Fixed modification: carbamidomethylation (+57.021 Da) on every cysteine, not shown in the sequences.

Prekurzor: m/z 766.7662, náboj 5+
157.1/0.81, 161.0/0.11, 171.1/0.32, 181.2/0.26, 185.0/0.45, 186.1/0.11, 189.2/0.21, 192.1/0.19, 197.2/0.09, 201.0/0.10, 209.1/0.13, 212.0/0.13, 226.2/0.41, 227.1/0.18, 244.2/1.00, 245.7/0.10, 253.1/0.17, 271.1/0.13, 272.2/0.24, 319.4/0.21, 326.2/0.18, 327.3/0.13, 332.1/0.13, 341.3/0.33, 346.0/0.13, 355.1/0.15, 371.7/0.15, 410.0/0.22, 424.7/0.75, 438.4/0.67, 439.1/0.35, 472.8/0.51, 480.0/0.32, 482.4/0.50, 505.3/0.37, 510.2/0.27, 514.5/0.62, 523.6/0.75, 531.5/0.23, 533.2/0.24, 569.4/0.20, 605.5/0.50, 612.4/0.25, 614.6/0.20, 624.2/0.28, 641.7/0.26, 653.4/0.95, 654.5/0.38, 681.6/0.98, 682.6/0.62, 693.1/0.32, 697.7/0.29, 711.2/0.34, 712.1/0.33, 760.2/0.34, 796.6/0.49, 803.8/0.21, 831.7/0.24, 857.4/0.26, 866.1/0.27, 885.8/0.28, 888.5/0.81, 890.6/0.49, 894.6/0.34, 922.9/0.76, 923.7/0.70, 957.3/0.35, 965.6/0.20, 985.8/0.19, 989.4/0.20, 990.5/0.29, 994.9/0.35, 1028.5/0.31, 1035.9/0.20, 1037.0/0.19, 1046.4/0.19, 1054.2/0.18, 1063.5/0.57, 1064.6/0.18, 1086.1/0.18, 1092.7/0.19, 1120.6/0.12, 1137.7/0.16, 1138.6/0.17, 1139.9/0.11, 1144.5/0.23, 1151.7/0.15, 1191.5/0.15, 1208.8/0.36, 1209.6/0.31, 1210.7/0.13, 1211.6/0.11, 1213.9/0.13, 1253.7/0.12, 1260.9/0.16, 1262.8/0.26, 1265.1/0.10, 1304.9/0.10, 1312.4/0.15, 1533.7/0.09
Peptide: SPQNSHSHSTPSSSVRPNSPS(ph)PTALAFGDHPIVQPK isolated at M+1
P(correct): 0.30
Not ruled out: SPQNSHSHSTPSSSVRPNS(ph)PSPTALAFGDHPIVQPK isolated at M+1, probability 0.25; SPQNSHSHSTPSS(ph)SVRPNSPSPTALAFGDHPIVQPK isolated at M+1, probability 0.10; SPQNSHSHSTPSSS(ph)VRPNSPSPTALAFGDHPIVQPK isolated at M+1, probability 0.10
These differ only in where the modification sits.
Matched peaks for the leading candidate: 157.1 [a2], 185.0 [b2], 226.2 [y2-H2O], 244.2 [y2], 326.2 [b6++], 410.0 [y7++], 438.4 [b8++], 514.5 [b5], 569.4 [y10++], 681.6 [y6], 803.8 [y22+++], 857.4 [b8-H2O], 890.6 [y25+++ or y26-H3PO4+++], 922.9 [y26+++ or y18-H3PO4++], 985.8 [y28+++], 990.5 [y9], 1028.5 [y19++], 1063.5 [b10], 1064.6 [b10 isotope], 1137.7 [y10], 1208.8 [y11], 1209.6 [y11 isotope], 1304.9 [y12-NH3]

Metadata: The sample analysed here came from Homo sapiens. The study asks how Tousled-like kinases TLK1 and TLK2 are recruited to damaged chromatin and how autophosphorylation regulates this. Tandem affinity purification of SFB-tagged TLK1 wild type, an N-terminal fragment (1-240) and a catalytically inactive mutant (D607A) from transiently transfected HEK293T cells was followed by LC-MS/MS to compare interactors, in technical duplicates. Conditions of this sample: strain: HEK293T; material: cells; treatment: tandem affinity purification with SFB-TLK1 bait; extract: streptavidin and S-protein affinity purified complexes. Enzyme used for proteolysis: trypsin. Instrument = Orbitrap Fusion Lumos. Fragment tolerance: 0.5 m/z.